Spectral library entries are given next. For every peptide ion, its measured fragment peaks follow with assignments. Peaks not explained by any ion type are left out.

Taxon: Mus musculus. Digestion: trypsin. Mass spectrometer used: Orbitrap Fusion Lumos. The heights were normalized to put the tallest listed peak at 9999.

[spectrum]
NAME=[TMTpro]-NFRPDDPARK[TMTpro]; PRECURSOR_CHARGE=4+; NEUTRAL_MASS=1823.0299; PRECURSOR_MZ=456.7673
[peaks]
[112.088,1169] = Imm-R-NH3
[120.081,2372] = Imm-F
[305.216,3032] = tag ion
[325.200,886] = PAR internal
[328.116,784] = PDD internal
[361.720,1425] = b3^2
[388.259,9999] = y4^2
[419.258,2440] = b1
[445.776,664] = y5^2
[451.322,2043] = y1
[467.759,2532] = b5^2
[525.273,8355] = b6^2
[551.816,922] = y7^2
[566.322,1241] = b2
[590.401,652] = y2-NH3
[661.432,495] = y3-NH3
[705.403,730] = b3-NH3
[758.489,1592] = y4-NH3
P(correct): 99%